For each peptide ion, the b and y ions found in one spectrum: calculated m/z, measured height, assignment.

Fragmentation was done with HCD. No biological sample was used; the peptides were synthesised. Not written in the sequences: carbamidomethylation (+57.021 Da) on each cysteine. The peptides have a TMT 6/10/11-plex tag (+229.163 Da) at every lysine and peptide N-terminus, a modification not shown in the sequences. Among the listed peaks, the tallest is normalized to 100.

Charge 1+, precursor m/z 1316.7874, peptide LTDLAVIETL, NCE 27
peak 343.254 5 [b1]
peak 444.302 5 [b2]
peak 559.329 31 [b3]
peak 672.413 23 [b4]
peak 743.450 55 [b5]
peak 842.518 100 [b6]
peak 955.603 74 [b7]
peak 1084.645 56 [b8]
peak 1185.693 30 [b9]

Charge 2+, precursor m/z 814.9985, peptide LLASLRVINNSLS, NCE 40
peak 219.134 7 [y2]
peak 343.254 100 [b1]
peak 442.300 35 [b6^2+]
peak 456.338 44 [b2]
peak 527.375 31 [b3]
peak 605.398 17 [b9^2+]
peak 614.407 45 [b4]
peak 662.419 29 [b10^2+]
peak 705.935 35 [b11^2+]
peak 727.492 17 [b5]
peak 762.477 11 [b12^2+]
peak 902.505 8 [y8]
peak 1015.589 4 [y9]
peak 1102.621 13 [y10]
peak 1173.659 23 [y11]
peak 1286.743 29 [y12]
peak 1410.863 5 [b11]

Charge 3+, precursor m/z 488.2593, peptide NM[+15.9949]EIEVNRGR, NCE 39
peak 175.119 17 [y1]
peak 194.624 5 [y3^2+]
peak 232.140 16 [y2]
peak 251.646 6 [y4^2+]
peak 301.180 100 [y5^2+]
peak 344.213 25 [b1]
peak 365.701 7 [y6^2+]
peak 388.242 2 [y3]
peak 422.243 85 [y7^2+]
peak 486.765 19 [y8^2+]
peak 491.249 16 [b2]
peak 502.284 15 [y4]
peak 601.353 6 [y5]
peak 616.319 1 [b8^2+]
peak 620.291 19 [b3]
peak 644.829 2 [b9^2+]
peak 730.395 5 [y6]
peak 733.375 3 [b4]
peak 843.480 2 [y7]
peak 862.418 4 [b5]

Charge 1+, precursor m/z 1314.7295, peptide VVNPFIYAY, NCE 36
peak 253.118 1 [y2]
peak 329.239 74 [b1]
peak 428.307 56 [b2]
peak 542.350 100 [b3]
peak 639.403 23 [b4]
peak 786.471 49 [b5]
peak 899.555 16 [b6]
peak 1062.619 4 [b7]

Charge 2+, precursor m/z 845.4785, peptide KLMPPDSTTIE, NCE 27
peak 148.060 2 [y1]
peak 261.145 9 [y2]
peak 362.192 2 [y3]
peak 570.846 67 [b6^2+]
peak 587.428 7 [b1]
peak 614.362 13 [b7^2+]
peak 664.886 33 [b8^2+]
peak 700.512 10 [b2]
peak 715.410 100 [b9^2+]
peak 762.352 2 [y7]
peak 771.952 51 [b10^2+]
peak 831.553 57 [b3]
peak 859.404 37 [y8]
peak 1140.685 3 [b6]
peak 1227.717 3 [b7]
peak 1328.765 4 [b8]
peak 1429.812 3 [b9]

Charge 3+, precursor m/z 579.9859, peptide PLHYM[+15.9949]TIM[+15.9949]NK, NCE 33
peak 289.187 38 [b3^2+]
peak 319.181 11 [y3^2+]
peak 370.718 36 [b4^2+]
peak 375.723 5 [y4^2+]
peak 376.276 100 [y1]
peak 440.307 28 [b2]
peak 444.236 61 [b5^2+]
peak 490.319 40 [y2]
peak 494.760 39 [b6^2+]
peak 551.302 12 [b7^2+]
peak 577.366 62 [b3]
peak 637.354 61 [y3]
peak 740.429 15 [b4]
peak 750.438 18 [y4]
peak 851.486 10 [y5]
peak 887.465 8 [b5]

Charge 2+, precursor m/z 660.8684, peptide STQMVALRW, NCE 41
peak 205.097 7 [y1]
peak 317.202 36 [b1]
peak 361.198 10 [y2]
peak 418.250 16 [b2]
peak 474.282 5 [y3]
peak 545.319 16 [y4]
peak 546.308 83 [b3]
peak 558.823 18 [b8^2+]
peak 644.388 7 [y5]
peak 677.349 100 [b4]
peak 775.428 11 [y6]
peak 776.417 60 [b5]
peak 847.455 53 [b6]
peak 903.487 8 [y7]
peak 960.539 13 [b7]
peak 1004.535 9 [y8]

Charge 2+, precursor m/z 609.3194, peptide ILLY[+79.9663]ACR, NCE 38
peak 175.119 90 [y1]
peak 335.150 14 [y2]
peak 343.254 100 [b1]
peak 406.187 13 [y3]
peak 456.338 73 [b2]
peak 569.422 70 [b3]
peak 649.216 15 [y4]
peak 762.300 22 [y5]
peak 812.452 41 [b4]
peak 875.385 56 [y6]
peak 883.489 27 [b5]

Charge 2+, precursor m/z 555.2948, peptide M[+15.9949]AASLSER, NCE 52
peak 175.119 100 [y1]
peak 304.162 11 [y2]
peak 377.206 3 [b1]
peak 391.194 8 [y3]
peak 448.243 3 [b2]
peak 504.278 10 [y4]
peak 519.280 3 [b3]
peak 591.310 9 [y5]
peak 606.312 5 [b4]
peak 662.347 12 [y6]
peak 733.384 26 [y7]

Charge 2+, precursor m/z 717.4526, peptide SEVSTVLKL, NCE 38
peak 317.202 40 [b1]
peak 446.245 100 [b2]
peak 489.360 59 [y2]
peak 545.313 46 [b3]
peak 602.444 48 [y3]
peak 632.345 27 [b4]
peak 651.905 68 [b8^2+]
peak 701.512 18 [y4]
peak 733.393 41 [b5]
peak 802.560 14 [y5]
peak 832.461 39 [b6]
peak 889.592 30 [y6]
peak 945.545 29 [b7]
peak 988.660 16 [y7]
peak 1117.703 10 [y8]

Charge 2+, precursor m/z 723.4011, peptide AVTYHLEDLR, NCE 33
peak 175.119 16 [y1]
peak 288.203 100 [y2]
peak 301.207 15 [b1]
peak 400.276 12 [b2]
peak 401.226 12 [b5^2+]
peak 403.230 6 [y3]
peak 457.768 3 [b6^2+]
peak 501.323 10 [b3]
peak 522.290 5 [b7^2+]
peak 532.273 1 [y4]
peak 579.803 19 [b8^2+]
peak 645.357 3 [y5]
peak 664.387 14 [b4]
peak 782.416 4 [y6]
peak 801.446 10 [b5]
peak 914.530 4 [b6]
peak 945.479 3 [y7]
peak 1043.572 4 [b7]
peak 1046.526 6 [y8]
peak 1145.595 5 [y9]
peak 1158.599 22 [b8]
peak 1271.683 2 [b9]

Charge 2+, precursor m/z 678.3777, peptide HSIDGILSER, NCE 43
peak 175.119 65 [y1]
peak 304.162 6 [y2]
peak 367.229 26 [b1]
peak 370.200 18 [b5^2+]
peak 391.194 8 [y3]
peak 426.742 4 [b6^2+]
peak 454.261 22 [b2]
peak 504.278 7 [y4]
peak 567.345 7 [b3]
peak 674.383 100 [y6]
peak 682.372 30 [b4]
peak 739.394 38 [b5]
peak 789.410 8 [y7]
peak 852.478 15 [b6]
peak 902.494 5 [y8]
peak 965.562 2 [b7]
peak 989.526 19 [y9]